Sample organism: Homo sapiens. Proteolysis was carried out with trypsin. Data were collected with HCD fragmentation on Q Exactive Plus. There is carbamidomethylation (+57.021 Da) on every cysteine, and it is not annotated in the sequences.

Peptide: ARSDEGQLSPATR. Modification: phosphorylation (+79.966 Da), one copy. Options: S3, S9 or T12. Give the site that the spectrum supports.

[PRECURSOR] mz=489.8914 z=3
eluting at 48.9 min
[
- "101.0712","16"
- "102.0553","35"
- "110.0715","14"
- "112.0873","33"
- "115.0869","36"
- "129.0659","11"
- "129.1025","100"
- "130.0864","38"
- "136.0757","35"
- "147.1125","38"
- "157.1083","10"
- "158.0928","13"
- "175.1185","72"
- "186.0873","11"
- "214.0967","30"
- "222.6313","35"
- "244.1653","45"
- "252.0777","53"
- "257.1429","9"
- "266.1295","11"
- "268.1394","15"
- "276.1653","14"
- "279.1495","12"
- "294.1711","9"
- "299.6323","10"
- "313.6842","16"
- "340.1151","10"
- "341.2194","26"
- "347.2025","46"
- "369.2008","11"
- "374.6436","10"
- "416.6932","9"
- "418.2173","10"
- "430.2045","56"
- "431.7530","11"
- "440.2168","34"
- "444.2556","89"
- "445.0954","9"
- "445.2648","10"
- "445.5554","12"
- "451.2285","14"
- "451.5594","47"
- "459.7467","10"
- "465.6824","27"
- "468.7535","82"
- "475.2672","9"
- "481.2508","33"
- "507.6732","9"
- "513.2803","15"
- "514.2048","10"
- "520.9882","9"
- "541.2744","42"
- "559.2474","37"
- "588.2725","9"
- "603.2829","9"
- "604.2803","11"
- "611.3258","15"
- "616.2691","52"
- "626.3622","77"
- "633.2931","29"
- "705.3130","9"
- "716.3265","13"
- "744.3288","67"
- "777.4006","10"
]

y4(2+) at 222.6313, y3 at 347.2025 and y4 at 444.2556 will fit S9 but will not fit T12. Compatible with b4 at 430.2045, b6 at 616.2691 and b7 at 744.3288: S9. Not compatible: S3. The position is S9, as in ARSDEGQLS[Phospho]PATR.

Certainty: near certain
Peak assignments: 101.0712 imm. Q; 102.0553 imm. E; 112.0873 imm. R-NH3; 157.1083 y1-H2O; 158.0928 b3(2+); 175.1185 y1; 222.6313 y4(2+); 257.1429 y5-H3PO4(2+); 276.1653 y2; 299.6323 b6-H2O(2+); 313.6842 y6-H3PO4(2+); 347.2025 y3; 430.2045 b4; 444.2556 y4; 513.2803 y5-H3PO4; 559.2474 b5; 588.2725 a6; 616.2691 b6; 626.3622 y6-H3PO4; 716.3265 a7; 744.3288 b7